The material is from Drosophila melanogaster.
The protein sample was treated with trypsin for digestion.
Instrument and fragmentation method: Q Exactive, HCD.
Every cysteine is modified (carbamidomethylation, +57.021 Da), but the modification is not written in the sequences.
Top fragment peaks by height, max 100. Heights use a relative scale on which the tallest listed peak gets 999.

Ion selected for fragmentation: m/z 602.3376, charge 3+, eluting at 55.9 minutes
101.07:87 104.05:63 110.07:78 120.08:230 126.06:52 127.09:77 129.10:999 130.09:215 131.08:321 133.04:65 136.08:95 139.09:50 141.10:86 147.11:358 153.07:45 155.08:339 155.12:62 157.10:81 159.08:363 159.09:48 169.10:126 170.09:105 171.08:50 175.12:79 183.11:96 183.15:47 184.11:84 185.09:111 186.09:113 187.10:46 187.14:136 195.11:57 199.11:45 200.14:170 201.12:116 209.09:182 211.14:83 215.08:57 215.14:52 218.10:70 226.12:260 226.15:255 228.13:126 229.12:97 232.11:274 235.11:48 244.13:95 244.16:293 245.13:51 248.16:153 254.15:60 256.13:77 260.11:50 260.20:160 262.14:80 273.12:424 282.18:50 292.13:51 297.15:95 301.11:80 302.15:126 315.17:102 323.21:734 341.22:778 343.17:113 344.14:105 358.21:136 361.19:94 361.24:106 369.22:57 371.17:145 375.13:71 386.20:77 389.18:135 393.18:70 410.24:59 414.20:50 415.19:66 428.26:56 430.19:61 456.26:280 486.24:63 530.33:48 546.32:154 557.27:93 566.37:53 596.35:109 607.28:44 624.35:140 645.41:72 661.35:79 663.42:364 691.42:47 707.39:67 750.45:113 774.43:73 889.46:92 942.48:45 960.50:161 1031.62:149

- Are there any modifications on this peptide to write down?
  Modifications to report: none.

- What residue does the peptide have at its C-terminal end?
  Lysine, symbol K.

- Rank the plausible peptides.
  SANLPGFSPALSPPKPPK (near certain)

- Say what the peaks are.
  120.08 (F immonium), 129.10 (y(1)-H2O), 130.09 (y(1)-NH3), 131.08 (a(2)), 147.11 (y(1)), 159.08 (b(2)), 226.15 (y(2)-H2O), 244.16 (y(2)), 245.13 (a(3)), 256.13 (int SPA), 273.12 (b(3)), 282.18 (int PAL), 292.13 (int GFS), 302.15 (int PGF), 323.21 (y(3)-H2O), 341.22 (y(3)), 358.21 (a(4)), 386.20 (b(4)), 389.18 (int PGFS), 410.24 (int SPPK), 557.27 (int PGFSPA), 566.37 (y(5)), 663.42 (y(6)), 750.45 (y(7)), 942.48 (b(10)), 1031.62 (y(10))

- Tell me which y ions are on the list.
  y1, y2, y3, y5, y6, y7 and y10.

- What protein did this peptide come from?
  Glycogen debranching enzyme (CG9485-RB, C7LAB1), residues 1169 to 1186 (not unique: other genes encoding it, 3).